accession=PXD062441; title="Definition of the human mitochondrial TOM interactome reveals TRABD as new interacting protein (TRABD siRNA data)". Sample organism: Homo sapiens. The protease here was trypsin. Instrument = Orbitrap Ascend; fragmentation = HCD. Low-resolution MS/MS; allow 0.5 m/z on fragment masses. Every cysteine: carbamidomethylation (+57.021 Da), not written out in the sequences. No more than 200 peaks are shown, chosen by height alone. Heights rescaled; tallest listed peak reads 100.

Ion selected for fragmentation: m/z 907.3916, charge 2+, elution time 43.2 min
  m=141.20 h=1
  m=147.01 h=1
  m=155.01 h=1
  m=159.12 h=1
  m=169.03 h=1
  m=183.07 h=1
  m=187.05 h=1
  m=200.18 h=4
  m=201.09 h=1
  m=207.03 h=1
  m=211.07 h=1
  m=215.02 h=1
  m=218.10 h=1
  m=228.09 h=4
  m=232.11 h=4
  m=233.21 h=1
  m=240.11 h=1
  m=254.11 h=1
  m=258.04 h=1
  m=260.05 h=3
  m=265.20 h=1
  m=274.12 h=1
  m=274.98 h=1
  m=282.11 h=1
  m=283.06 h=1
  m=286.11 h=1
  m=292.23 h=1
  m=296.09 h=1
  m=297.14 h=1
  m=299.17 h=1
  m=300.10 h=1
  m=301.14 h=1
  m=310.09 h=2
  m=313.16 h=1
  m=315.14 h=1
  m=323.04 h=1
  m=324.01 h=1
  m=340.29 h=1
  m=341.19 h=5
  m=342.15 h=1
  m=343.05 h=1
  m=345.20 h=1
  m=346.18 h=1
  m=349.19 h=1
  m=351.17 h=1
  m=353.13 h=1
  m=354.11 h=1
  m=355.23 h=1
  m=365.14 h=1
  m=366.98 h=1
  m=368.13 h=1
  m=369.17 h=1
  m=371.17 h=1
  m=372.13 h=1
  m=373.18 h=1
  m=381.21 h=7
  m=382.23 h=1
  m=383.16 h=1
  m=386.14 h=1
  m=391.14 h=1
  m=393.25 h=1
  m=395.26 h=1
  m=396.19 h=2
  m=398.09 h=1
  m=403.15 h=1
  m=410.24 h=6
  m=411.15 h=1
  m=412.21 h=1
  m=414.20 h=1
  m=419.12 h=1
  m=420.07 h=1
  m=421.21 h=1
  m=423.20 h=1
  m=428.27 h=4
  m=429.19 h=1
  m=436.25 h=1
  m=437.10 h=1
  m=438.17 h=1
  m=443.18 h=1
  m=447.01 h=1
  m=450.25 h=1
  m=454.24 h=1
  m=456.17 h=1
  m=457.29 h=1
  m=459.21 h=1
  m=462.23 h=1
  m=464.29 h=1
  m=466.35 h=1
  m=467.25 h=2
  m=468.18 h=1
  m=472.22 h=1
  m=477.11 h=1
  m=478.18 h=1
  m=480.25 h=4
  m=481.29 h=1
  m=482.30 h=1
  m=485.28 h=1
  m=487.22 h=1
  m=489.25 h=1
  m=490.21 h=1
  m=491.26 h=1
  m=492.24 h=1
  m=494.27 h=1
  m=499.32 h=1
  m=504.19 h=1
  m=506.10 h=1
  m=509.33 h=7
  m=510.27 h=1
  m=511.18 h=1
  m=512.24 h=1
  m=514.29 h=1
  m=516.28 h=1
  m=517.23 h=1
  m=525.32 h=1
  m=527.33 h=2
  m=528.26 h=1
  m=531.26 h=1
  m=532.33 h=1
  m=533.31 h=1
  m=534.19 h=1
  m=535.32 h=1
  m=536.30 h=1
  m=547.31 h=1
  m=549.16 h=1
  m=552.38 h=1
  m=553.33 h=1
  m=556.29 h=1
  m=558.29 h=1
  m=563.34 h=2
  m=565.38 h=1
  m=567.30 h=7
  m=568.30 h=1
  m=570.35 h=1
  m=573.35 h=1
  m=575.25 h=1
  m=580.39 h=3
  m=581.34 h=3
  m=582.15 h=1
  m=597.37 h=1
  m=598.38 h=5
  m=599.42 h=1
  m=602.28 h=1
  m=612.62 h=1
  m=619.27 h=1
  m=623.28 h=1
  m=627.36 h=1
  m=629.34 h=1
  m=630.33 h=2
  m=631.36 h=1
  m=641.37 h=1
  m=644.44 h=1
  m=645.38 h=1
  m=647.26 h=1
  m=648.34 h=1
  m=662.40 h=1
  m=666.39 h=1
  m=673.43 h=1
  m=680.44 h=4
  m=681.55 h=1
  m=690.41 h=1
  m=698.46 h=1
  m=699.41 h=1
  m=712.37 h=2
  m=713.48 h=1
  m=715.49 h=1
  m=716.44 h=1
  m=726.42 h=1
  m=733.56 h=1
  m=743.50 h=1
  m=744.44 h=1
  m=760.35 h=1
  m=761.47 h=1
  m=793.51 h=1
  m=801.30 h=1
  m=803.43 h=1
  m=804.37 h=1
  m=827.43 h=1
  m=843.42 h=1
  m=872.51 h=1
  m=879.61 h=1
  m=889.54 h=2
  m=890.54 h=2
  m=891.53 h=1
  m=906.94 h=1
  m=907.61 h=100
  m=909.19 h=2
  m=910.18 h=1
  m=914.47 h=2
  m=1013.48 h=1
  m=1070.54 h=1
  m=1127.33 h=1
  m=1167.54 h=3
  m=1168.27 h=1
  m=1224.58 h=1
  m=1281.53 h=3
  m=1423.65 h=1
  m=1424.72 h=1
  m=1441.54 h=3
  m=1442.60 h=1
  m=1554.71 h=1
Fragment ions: 155.01 is y1; 315.14 is y2; 478.18 is y3; 712.37 is y5; 914.47 is y7; 1013.48 is y8; 1167.54 is y10; 1224.58 is y11; 1281.53 is y12; 1441.54 is y13; 1554.71 is y14; 260.05 is b2; 373.18 is b3; 647.26 is b6; 801.30 is b8; 623.28 is y4-H2O; 1423.65 is y13-H2O; 726.42 is b7-H2O; 232.11 is a2; 345.20 is a3; 619.27 is a6; 713.48 is y5 M+1; 1442.60 is y13 M+1
Ranked matches:
- CVICGGPGVSDAYYCK[Label:13C(6)15N(2)] (confidence 99%)
Modified residues: a heavy SILAC label on K16 | Formula: C70[13C]6H116N18[15N]2O25S3 | Calculated monoisotopic mass: 1812.7725 Da | Precursor error: -2.1 ppm | Backbone bonds with an ion: 11 of 15 | Protein: PHD finger-like domain-containing protein 5A (PHF5A, Q7RTV0) | Precursor neutral mass: 1812.769 Da | Order not shown by the fragments: C1-V2, P7-G8, S10-D11, A12-Y13